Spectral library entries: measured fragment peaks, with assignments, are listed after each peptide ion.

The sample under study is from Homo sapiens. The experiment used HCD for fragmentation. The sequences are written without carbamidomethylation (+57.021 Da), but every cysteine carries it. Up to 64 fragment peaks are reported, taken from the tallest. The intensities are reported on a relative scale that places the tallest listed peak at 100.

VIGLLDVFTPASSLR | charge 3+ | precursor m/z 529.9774
* 110.0722 -- 10
* 120.0814 -- 74 immonium F
* 120.0892 -- 5
* 129.1028 -- 40
* 130.0869 -- 4
* 136.0762 -- 64
* 141.1025 -- 12 internal PA-CO
* 143.1186 -- 11 internal IG-CO
* 147.1132 -- 4
* 169.0978 -- 5 internal PA
* 169.1339 -- 14
* 171.1135 -- 15 internal IG
* 175.1195 -- 20 y1
* 184.1702 -- 21
* 185.1652 -- 46 a2
* 189.0700 -- 3
* 199.1809 -- 10 internal LL-CO
* 213.1601 -- 18 b2
* 217.1373 -- 13
* 227.1764 -- 4 internal LL
* 229.1174 -- 3 internal LD
* 230.1145 -- 4
* 239.1755 -- 4
* 249.1249 -- 4 internal FT
* 249.1600 -- 6
* 270.1814 -- 16 b3
* 271.1783 -- 3 y2-NH3
* 284.1967 -- 5 internal IGL
* 292.1304 -- 5
* 302.1530 -- 4
* 315.6831 -- 34 y6++
* 342.2008 -- 4 internal LLD
* 353.2808 -- 3
* 357.2038 -- 3 y7-H2O++
* 375.2343 -- 4 y3
* 385.2095 -- 5
* 393.3138 -- 4
* 399.2261 -- 12 internal GLLD
* 416.2564 -- 4
* 430.7344 -- 6 y8-H2O++
* 452.2873 -- 4
* 462.2687 -- 30 y4
* 493.3993 -- 5
* 498.2939 -- 5
* 511.4126 -- 29
* 533.3040 -- 29 y5
* 597.3577 -- 5
* 599.3860 -- 3
* 611.3737 -- 5 b6
* 630.3595 -- 100 y6
* 678.3646 -- 4
* 686.3574 -- 4
* 687.3738 -- 4
* 701.3937 -- 4
* 725.4041 -- 7
* 731.4068 -- 17 y7
* 746.4163 -- 6
* 860.4677 -- 23 y8-H2O
* 862.4646 -- 5
* 878.4705 -- 13 y8
* 1074.5510 -- 6 y10-H2O
* 1093.5933 -- 4
* 1360.6492 -- 4
* 1463.0356 -- 4
Estimated probability: 99%

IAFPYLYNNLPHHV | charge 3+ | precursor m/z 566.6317
* 110.0709 -- 18 immonium H
* 120.0805 -- 99 immonium F
* 136.0755 -- 55 immonium Y
* 157.1333 -- 49 a2
* 171.1127 -- 6
* 175.1187 -- 5
* 185.1281 -- 57 b2
* 191.1176 -- 11 internal AF-CO
* 207.1239 -- 7 internal PH-CO
* 209.1396 -- 5
* 217.1327 -- 8
* 219.1126 -- 4 internal AF
* 229.0928 -- 6 internal NN
* 233.1280 -- 72 internal PY-CO
* 235.1185 -- 23 internal PH
* 237.1344 -- 6 y2-H2O
* 245.1286 -- 12 y4++
* 249.1591 -- 19 internal YL-CO
* 255.1447 -- 100 y2
* 261.1228 -- 80 internal PY
* 275.1253 -- 10 internal HH
* 277.1540 -- 10 internal YL
* 278.1132 -- 7 internal YN
* 287.1754 -- 11
* 332.1953 -- 9 b3
* 342.1758 -- 4 internal NNL
* 372.1769 -- 19 internal PHH
* 374.2068 -- 36 internal PYL
* 390.1875 -- 6
* 392.1550 -- 4 internal YNN
* 392.2030 -- 23 y3
* 402.1870 -- 12
* 408.1910 -- 11 internal FPY
* 471.2434 -- 12 y4-H2O
* 489.2558 -- 88 y4
* 505.2407 -- 7 internal LYNN
* 509.2737 -- 7
* 521.2757 -- 9 internal FPYL
* 537.2690 -- 7 internal PYLY
* 576.2844 -- 4
* 602.3394 -- 8 y5
* 612.3206 -- 4
* 634.2799 -- 4
* 649.3648 -- 8
* 651.3109 -- 8 internal PYLYN
* 683.8423 -- 5 y11++
* 716.3829 -- 10 y6
* 748.3211 -- 4
* 757.3823 -- 7 y12++
* 757.8748 -- 4
* 762.4433 -- 5
* 765.3571 -- 8 internal PYLYNN
* 798.3747 -- 5
* 813.3931 -- 5 y7-NH3
* 830.4261 -- 19 y7
* 848.4059 -- 4
* 849.4825 -- 11
* 878.4301 -- 4
* 976.4513 -- 6
* 993.4880 -- 26 y8
* 1089.5254 -- 5
* 1106.5702 -- 21 y9
* 1252.5872 -- 5
* 1269.6364 -- 13 y10
Estimated probability: 99%

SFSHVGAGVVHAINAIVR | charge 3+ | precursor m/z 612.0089
* 110.0680 -- 7
* 110.0718 -- 56 immonium H
* 120.0814 -- 10 immonium F
* 129.1021 -- 8
* 136.0757 -- 5
* 147.1129 -- 8
* 166.0607 -- 6
* 175.1187 -- 25 y1
* 181.1082 -- 5 internal HA-CO
* 196.1443 -- 100
* 197.1031 -- 8 internal SH-CO
* 207.1125 -- 40 a2
* 209.1032 -- 12 internal HA
* 209.1396 -- 11 internal HV-CO
* 224.1391 -- 30
* 225.0980 -- 21 internal SH
* 226.1551 -- 5
* 235.1073 -- 10 b2
* 237.1344 -- 15 internal HV
* 244.1652 -- 24
* 257.1605 -- 16 y2-NH3
* 285.1553 -- 11 internal VGAG
* 299.1711 -- 6 internal AIN
* 324.1659 -- 10 internal SHV
* 356.2291 -- 6
* 370.2081 -- 6 internal AINA
* 379.2085 -- 9
* 384.2235 -- 8
* 414.7249 -- 5
* 431.2027 -- 11 a4
* 441.1869 -- 9 b4-H2O
* 447.2684 -- 38 y8++
* 458.3072 -- 8 y4
* 459.1975 -- 21 b4
* 496.2384 -- 8
* 496.8020 -- 5 y9++
* 504.9620 -- 8 y15+++
* 521.2823 -- 8
* 530.2711 -- 8 a5
* 539.7734 -- 12 b11++
* 558.2662 -- 14 b5
* 572.3040 -- 8
* 572.3484 -- 33 y5
* 608.3165 -- 5
* 620.3486 -- 8
* 638.8763 -- 23 y13++
* 643.3079 -- 12
* 685.4347 -- 50 y6
* 686.3264 -- 6 b7
* 688.4104 -- 17 y14++
* 728.3964 -- 8
* 743.3461 -- 23 b8
* 756.3942 -- 11
* 756.4712 -- 92 y7
* 800.4562 -- 7 y16++
* 814.4197 -- 7 a9
* 815.4789 -- 5
* 842.4138 -- 26 b9
* 866.4392 -- 6
* 893.5303 -- 53 y8
* 941.4830 -- 21 b10
* 992.5969 -- 18 y9
* 999.5494 -- 33
* 1276.7440 -- 12 y13
Estimated probability: 99%

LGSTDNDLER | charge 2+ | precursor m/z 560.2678
* 110.0710 -- 8
* 116.0703 -- 7
* 120.0806 -- 33
* 129.1020 -- 27
* 130.0862 -- 11
* 131.0816 -- 13
* 136.0758 -- 10
* 143.0815 -- 7
* 143.1177 -- 24 a2
* 147.1126 -- 18
* 158.0926 -- 10 y1-NH3
* 159.0765 -- 7
* 161.0920 -- 6
* 171.0767 -- 6
* 171.1125 -- 41 b2
* 171.1490 -- 7
* 175.1186 -- 55 y1
* 185.1648 -- 13
* 200.1032 -- 7
* 217.0824 -- 5 internal TD
* 217.1365 -- 63
* 223.1077 -- 5
* 228.0981 -- 7
* 228.1344 -- 8
* 240.1341 -- 13 b3-H2O
* 242.1497 -- 8
* 244.1651 -- 33
* 245.1317 -- 13
* 258.1446 -- 17 b3
* 262.1520 -- 6
* 277.2162 -- 6
* 287.1347 -- 7 y2-NH3
* 300.1554 -- 7
* 301.1298 -- 7
* 304.1617 -- 11 y2
* 319.1976 -- 6
* 345.1035 -- 7 internal DND
* 364.1556 -- 14
* 417.2445 -- 35 y3
* 428.1942 -- 6
* 448.6905 -- 6
* 478.2248 -- 7
* 498.2747 -- 5
* 532.2728 -- 22 y4
* 542.3285 -- 6
* 543.3138 -- 6
* 583.3187 -- 30
* 612.3187 -- 9
* 629.2919 -- 6 y5-NH3
* 646.3135 -- 58 y5
* 697.3594 -- 16
* 725.3997 -- 6
* 746.3735 -- 9
* 761.3408 -- 69 y6
* 811.4062 -- 24
* 812.4355 -- 12
* 862.3873 -- 38 y7
* 875.3957 -- 9
* 913.3926 -- 6
* 949.4187 -- 40 y8
* 959.4942 -- 6
* 972.3899 -- 6
* 988.4266 -- 12 y9-H2O
* 1006.4412 -- 100 y9
Estimated probability: 99%